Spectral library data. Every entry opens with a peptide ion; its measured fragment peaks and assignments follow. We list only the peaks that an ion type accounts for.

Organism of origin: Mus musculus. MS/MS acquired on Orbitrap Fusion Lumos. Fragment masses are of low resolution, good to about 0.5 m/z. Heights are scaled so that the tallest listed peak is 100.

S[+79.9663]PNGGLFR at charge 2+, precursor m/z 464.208
167.03 39 b2-H3PO4
175.08 56 y1
281.11 81 b3-H3PO4
322.26 30 y2
380.77 21 y7^2+
415.51 28 prec-H3PO4^2+
492.28 22 y4
549.32 100 y5
550.34 33 y5 isotope
646.35 25 y6-NH3
663.41 39 y6
Confidence: 0.99

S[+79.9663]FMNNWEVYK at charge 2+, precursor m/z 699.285
129.13 28 y1-H2O
130.07 29 y1-NH3
136.14 100 immonium Y
147.11 52 y1
159.07 13 immonium W
217.10 15 b2-H3PO4
287.15 15 a2
310.19 53 y2
315.16 12 b2
348.15 86 b3-H3PO4
409.22 23 y3
428.14 14 b3-H2O
538.22 25 y4
724.39 15 y5
838.40 12 y6
952.46 33 y7
953.45 12 y7 isotope
Confidence: 0.99